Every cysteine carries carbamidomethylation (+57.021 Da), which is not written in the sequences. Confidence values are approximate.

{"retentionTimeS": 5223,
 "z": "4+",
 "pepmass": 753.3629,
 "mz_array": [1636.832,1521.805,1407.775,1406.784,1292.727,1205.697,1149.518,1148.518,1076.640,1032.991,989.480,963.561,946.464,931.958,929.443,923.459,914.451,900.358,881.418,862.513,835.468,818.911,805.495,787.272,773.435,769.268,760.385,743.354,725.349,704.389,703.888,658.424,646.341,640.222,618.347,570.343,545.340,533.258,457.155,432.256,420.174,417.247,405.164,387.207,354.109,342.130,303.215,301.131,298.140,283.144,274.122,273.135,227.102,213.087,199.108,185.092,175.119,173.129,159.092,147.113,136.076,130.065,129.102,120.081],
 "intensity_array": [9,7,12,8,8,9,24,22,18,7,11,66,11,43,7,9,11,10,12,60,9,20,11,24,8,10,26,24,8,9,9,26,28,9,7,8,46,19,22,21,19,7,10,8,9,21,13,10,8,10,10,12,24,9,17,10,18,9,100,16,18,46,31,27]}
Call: KMCLLNWSDPEDDGGSEITGFIIERK [0.99]
PTMs: only the fixed ones
Theoretical neutral mass: 3009.4212 Da
Mass error: +0.4 ppm
Share of listed intensity explained: 78%
Bond coverage: 21 of 25
Protein's organism: Homo sapiens
Precursor neutral mass: 3009.422 Da
Stretches of unproven order: K1-C3, P10-E11
Peak assignments: 120.081 -> F immonium | 129.102 -> y1-H2O | 147.113 -> y1 | 159.092 -> W immonium | 185.092 -> int DP-CO | 199.108 -> int PE-CO | 213.087 -> int DP | 227.102 -> int PE | 273.135 -> int NW-CO | 274.122 -> int CL | 301.131 -> int NW | 303.215 -> y2 | 342.130 -> int DPE | 387.207 -> int CLL | 405.164 -> int MCL | 420.174 -> b3 | 432.256 -> y3 | 457.155 -> int DPED | 533.258 -> b4 | 545.340 -> y4 | 618.347 -> a5 | 646.341 -> b5 | 658.424 -> y5 | 703.888 -> y13(2+) | 704.389 -> y13(2+) iso1 | 743.354 -> b6-NH3 | 760.385 -> b6 | 805.495 -> y6 | 818.911 -> y15(2+) | 862.513 -> y7 | 923.459 -> y17-NH3(2+) | 929.443 -> b7-NH3 | 931.958 -> y17(2+) | 946.464 -> b7 | 963.561 -> y8 | 989.480 -> y18(2+) | 1032.991 -> y19(2+) | 1076.640 -> y9 | 1148.518 -> b9 | 1149.518 -> b9 iso1 | 1205.697 -> y10 | 1292.727 -> y11 | 1521.805 -> y14 | 1636.832 -> y15

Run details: Organism of origin: Homo sapiens. Sample conditions: clinical group: histologically normal; time: fetal; material: heart; extract: basic reversed-phase peptide fractionation; method: basic reversed-phase fractionation, LTQ Orbitrap Elite; fraction: 23. Peptides were generated by digestion with trypsin. Frag. method: HCD.